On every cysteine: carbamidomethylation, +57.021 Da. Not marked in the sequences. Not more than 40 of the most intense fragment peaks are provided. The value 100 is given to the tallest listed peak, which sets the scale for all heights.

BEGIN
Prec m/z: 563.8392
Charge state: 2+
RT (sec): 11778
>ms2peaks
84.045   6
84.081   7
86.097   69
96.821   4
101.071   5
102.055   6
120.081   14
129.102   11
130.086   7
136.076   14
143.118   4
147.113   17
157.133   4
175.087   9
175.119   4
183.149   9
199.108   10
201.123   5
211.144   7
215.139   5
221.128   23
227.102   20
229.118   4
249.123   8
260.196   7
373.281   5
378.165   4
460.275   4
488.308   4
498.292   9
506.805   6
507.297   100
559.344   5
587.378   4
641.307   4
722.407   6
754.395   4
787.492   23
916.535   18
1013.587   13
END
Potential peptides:
  IPQ[Deamidated]SLVDLLK | 0.99
Modifications: deamidation on Q3
Formula: C52H91N11O16
Error: -0.6 ppm
Matched intensity: 72%
Bonds covered: 8 of 9
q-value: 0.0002
Stretches of unproven order: S4-L5
Ion assignments: y1 (147.113), y2 (260.196), y3 (373.281), y4 (488.308), y5 (587.378), y7 (787.492), y8 (916.535), y9 (1013.587), y9++ (507.297), b2 (211.144), b7 (754.395), y1-H2O (129.102), y1-NH3 (130.086), y9-H2O++ (498.292), a2 (183.149), internal PQ[Deamidated]-CO (199.108), internal SL (201.123), internal PQ[Deamidated] (227.102), internal DL (229.118), K-NH3 immonium (84.081), L/I immonium (86.097)

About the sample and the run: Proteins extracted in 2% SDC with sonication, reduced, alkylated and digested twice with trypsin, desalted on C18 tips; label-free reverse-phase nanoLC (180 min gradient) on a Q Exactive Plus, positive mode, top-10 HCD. Sample details: organism: Synechococcus; treatment: cyanophage infection. Peptides were produced with trypsin as the protease. Fragmentation method: HCD.